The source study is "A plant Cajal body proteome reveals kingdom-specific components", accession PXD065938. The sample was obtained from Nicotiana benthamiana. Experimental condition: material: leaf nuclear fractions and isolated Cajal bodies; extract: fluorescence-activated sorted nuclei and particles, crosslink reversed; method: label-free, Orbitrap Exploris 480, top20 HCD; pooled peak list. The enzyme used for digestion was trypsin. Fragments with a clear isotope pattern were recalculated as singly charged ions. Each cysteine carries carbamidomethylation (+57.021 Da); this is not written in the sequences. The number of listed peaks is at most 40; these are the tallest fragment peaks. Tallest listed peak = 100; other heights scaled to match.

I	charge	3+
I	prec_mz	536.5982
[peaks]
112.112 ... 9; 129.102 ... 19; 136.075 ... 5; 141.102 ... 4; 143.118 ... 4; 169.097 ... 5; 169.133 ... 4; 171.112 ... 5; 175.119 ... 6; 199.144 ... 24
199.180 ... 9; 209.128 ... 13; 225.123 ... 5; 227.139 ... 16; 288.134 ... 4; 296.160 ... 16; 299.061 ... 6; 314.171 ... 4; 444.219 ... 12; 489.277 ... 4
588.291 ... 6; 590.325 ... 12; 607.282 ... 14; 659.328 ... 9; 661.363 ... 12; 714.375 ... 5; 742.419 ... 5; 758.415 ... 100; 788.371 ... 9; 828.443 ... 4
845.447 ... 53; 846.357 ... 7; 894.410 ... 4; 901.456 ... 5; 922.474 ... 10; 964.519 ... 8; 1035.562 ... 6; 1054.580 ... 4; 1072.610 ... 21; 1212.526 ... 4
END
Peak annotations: imm(Y) = 136.08, y1 = 175.12, y4 = 444.22, y5 = 607.28, b8 = 714.38, y7 = 894.41, y11 = 1212.53
Potential peptides:
1. AKPVSSGSPW[+3.9949]YGPDR (weak, 40%)
2. something else (weak, 60%)